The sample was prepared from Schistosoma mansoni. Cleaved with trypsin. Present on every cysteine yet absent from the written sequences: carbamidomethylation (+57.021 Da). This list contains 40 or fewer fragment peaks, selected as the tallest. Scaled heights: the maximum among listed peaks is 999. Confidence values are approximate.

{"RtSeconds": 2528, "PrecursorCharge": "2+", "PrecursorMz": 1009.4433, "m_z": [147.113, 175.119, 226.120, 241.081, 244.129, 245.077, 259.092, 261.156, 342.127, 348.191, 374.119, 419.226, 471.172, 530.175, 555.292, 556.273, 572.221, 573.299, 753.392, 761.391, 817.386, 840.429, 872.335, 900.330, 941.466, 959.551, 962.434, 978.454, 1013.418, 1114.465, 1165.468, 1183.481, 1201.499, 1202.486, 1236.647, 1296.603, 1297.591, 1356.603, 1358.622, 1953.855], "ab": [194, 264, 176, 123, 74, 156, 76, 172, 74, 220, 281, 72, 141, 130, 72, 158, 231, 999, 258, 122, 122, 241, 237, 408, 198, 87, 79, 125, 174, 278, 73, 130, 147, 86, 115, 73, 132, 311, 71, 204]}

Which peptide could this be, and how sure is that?
1) (+42.01)-SEDSSSGAHLTSPM(+15.99)PGASNK, 99%

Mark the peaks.
* 147.113 = y1+ +K
* 261.156 = y2+ +N
* 348.191 = y3+ +S
* 419.226 = y4+ +A
* 573.299 = y6+ +PG
* 817.386 = y8+ +PM(+15.99)
* 259.092 = b2+ +(+42.01)-SE
* 374.119 = b3+ +D
* 900.330 = b9+
* 1013.418 = b10+ +L
* 1114.465 = b11+ +T
* 1201.499 = b12+ +S
* 244.129 = y2-NH3+
* 555.292 = y6-H2O+
* 556.273 = y6-NH3+
* 753.392 = y8-CH4SO+
* 941.466 = y10-CH4SO+
* 241.081 = b2-H2O+
* 530.175 = b5-H2O+
* 1183.481 = b12-H2O+
* 872.335 = a9+
* 226.120 = internal PGA
* 245.077 = internal ED

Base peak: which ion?
m/z 573.299 corresponds to y6+, i.e. the last 6 residues (PGASNK), charge 1+.

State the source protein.
Putative proteasome inhibitor (G4VGG1), residues 2 to 21.

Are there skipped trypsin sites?
No, none.

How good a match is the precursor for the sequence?
Theory gives m/z 1009.4420; the error is then +1.3 ppm.